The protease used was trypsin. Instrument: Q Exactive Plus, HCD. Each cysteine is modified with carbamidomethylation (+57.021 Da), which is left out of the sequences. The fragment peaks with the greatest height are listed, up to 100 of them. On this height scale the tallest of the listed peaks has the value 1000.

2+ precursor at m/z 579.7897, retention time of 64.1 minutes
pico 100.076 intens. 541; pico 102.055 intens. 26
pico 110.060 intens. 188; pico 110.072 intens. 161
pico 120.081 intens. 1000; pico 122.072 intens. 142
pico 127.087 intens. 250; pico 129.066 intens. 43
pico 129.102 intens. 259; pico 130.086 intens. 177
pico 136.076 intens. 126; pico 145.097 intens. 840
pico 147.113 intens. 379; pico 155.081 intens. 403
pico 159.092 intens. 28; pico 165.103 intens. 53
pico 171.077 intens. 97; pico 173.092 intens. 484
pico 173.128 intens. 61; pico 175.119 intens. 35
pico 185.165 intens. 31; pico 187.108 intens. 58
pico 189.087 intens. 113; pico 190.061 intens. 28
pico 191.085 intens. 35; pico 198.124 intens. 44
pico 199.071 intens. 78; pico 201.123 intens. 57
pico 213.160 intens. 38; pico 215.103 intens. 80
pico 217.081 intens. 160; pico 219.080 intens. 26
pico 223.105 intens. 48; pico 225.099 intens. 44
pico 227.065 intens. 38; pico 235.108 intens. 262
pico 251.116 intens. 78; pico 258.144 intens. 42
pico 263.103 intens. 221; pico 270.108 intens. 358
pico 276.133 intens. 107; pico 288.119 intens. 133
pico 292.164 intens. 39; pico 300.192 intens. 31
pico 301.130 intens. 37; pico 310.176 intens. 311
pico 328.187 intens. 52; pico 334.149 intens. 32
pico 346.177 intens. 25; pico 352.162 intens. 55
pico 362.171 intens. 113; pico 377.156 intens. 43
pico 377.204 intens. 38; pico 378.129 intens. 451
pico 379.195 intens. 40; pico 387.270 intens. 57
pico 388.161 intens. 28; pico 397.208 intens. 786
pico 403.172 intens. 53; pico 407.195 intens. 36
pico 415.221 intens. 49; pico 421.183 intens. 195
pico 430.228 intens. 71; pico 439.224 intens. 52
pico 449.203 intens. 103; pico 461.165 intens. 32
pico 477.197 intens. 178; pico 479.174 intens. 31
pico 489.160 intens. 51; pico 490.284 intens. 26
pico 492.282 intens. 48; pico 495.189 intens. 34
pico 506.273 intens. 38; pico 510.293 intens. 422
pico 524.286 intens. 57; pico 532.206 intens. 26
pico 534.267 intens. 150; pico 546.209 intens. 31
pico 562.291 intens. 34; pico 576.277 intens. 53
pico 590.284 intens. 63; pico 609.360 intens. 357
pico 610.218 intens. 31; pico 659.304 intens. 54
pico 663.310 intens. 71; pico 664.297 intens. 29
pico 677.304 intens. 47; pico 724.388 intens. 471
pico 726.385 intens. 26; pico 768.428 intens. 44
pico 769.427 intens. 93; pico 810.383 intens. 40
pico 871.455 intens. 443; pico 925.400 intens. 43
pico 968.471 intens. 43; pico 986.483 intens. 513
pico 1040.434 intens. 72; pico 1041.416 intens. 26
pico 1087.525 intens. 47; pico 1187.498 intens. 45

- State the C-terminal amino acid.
  Lysine (K).

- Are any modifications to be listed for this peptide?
  None to report.

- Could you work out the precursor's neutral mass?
  The m/z less the proton mass (1.00728), all multiplied by 2, is 1157.565 Da.

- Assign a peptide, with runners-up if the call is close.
  * ATDFDVLSYK | 99%

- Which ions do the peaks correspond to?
  imm(F) = 120.08, y1-H2O = 129.10, y1-NH3 = 130.09, imm(Y) = 136.08, a2 = 145.10, y1 = 147.11, b2-H2O = 155.08, b2 = 173.09, internal LS-CO = 173.13, internal VL-CO = 185.17, internal DV-CO = 187.11, internal TD-CO = 189.09, internal TD-H2O = 199.07, internal LS = 201.12, internal VL = 213.16, internal DV = 215.10, internal TD = 217.08, internal DF-CO = 235.11, internal DF = 263.10, b3-H2O = 270.11, b3 = 288.12, y2-H2O = 292.16, internal VLS = 300.19, y2 = 310.18, internal DVL = 328.19, internal FDV = 362.17, internal DFD = 378.13, y3-H2O = 379.20, y3 = 397.21, internal DVLS = 415.22, internal DFDV = 477.20, internal TDFD = 479.17, y4-H2O = 492.28, y4 = 510.29, b5-H2O = 532.21, y5 = 609.36, y6 = 724.39, y7 = 871.46, y8-H2O = 968.47, y8 = 986.48, y9 = 1087.53

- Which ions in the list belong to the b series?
  b2 and b3.

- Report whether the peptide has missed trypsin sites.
  None present.

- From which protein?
  Phosphatidylinositol-3-phosphatase SAC1 (SACM1L, Q9NTJ5), residues 92 to 101.